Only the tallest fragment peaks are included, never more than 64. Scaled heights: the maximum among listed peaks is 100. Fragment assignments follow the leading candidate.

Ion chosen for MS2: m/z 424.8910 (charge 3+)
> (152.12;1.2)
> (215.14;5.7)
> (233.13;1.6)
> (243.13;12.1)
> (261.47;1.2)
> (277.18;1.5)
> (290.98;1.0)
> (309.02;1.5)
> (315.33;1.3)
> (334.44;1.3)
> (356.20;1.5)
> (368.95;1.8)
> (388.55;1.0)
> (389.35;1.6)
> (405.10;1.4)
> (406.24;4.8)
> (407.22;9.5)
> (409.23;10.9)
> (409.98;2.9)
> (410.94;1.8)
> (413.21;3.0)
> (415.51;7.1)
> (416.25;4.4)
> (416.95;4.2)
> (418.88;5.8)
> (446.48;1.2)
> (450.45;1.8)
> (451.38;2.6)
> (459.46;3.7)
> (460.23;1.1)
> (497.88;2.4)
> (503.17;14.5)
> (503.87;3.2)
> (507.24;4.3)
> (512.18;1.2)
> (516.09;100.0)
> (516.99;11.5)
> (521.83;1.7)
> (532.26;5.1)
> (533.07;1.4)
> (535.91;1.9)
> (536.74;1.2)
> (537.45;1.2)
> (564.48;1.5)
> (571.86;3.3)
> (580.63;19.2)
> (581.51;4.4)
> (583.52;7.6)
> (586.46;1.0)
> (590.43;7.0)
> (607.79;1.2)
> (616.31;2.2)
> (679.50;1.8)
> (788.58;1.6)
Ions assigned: 616.31: y5, 459.46: y8(2+), 516.09: y9(2+), 580.63: y10(2+), 243.13: b2, 215.14: a2
Ranking:
1) LELETAFHQGK (confidence 99%)
PTMs: none | Elemental formula: C57H89N15O18 | Calculated monoisotopic mass: 1271.6510 Da | Backbone bonds with an ion: 4 of 10 | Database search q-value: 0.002 | Residues whose order the peaks leave open: E4-A6, F7-K11

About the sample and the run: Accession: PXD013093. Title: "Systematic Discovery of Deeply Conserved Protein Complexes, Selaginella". This sample is of Selaginella moellendorffii origin. Recorded for this sample: run type: fraction series; material: green tissue; extract: native protein extract, size exclusion chromatography; fraction: SEC fraction 33. Digestion enzyme: trypsin. Instrument | Orbitrap Fusion Lumos. Fragment m/z values are accurate only to about 0.5.